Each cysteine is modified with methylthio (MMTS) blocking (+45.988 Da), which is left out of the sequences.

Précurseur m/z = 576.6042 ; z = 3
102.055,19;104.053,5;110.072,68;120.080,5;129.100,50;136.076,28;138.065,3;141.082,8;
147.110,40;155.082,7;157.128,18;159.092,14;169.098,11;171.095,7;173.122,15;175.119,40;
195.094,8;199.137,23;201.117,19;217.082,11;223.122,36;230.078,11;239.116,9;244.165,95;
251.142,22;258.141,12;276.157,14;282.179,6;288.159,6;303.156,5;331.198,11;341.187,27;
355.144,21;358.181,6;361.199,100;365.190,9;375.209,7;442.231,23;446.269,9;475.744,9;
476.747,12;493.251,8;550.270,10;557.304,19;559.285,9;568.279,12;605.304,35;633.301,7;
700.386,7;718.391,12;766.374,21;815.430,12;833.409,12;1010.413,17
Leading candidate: HLNQGTDEDIYTHGK, 99%
Mods: none
Elemental formula: C73H110N22O27
Calculated monoisotopic mass: 1726.7911 Da
Mass error: -0.2 ppm
Intensity explained: 32%
Bonds covered: 9 of 14
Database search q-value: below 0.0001
Source protein: Beta-galactoside alpha-2,6-sialyltransferase 1 (ST6GAL1, Q92182)
Order not shown by the fragments: H1-N3, T6-E8, H13-G14
Annotated peaks: 102.055 imm(E), 110.072 imm(H), 136.076 imm(Y), 147.110 y1, 303.156 y5^2, 341.187 y3, 365.190 b3, 442.231 y4, 493.251 b4, 550.270 b5, 605.304 y5, 633.301 b6-18, 700.386 y6-18, 718.391 y6, 833.409 y7, 1010.413 b9

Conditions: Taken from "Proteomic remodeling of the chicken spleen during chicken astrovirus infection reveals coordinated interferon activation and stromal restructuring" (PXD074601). Taxonomy: Gallus gallus. Recorded for this sample: strain: specific-pathogen-free White Leghorn; material: spleen; time: 4 days post-infection. Digestion: trypsin. Spectra were acquired on Q Exactive.